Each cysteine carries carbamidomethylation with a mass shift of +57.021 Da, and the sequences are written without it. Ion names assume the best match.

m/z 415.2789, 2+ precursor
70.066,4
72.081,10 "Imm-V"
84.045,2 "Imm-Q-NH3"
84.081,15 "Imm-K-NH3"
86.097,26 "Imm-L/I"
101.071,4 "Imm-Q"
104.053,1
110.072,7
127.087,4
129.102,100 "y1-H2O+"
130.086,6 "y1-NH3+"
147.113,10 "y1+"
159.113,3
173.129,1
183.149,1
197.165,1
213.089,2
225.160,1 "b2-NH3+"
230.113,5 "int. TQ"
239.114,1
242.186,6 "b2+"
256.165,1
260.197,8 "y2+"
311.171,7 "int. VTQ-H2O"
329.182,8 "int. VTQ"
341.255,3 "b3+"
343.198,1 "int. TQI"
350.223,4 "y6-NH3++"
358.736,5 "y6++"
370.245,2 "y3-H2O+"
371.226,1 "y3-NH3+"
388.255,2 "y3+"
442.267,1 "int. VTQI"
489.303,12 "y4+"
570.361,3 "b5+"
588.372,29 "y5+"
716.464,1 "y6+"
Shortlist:
1) LKVTQIK (confidence 0.99)
Modifications: none
Molecular formula: C38H72N10O10
Calculated mass: 828.5433 Da
Share of listed intensity explained: 91%
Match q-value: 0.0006

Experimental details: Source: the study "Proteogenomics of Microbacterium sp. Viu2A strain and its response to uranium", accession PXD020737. Derived from Microbacterium sp. Sample conditions: strain: Viu2A. The enzyme used for digestion was trypsin. Data acquired on Q Exactive HF.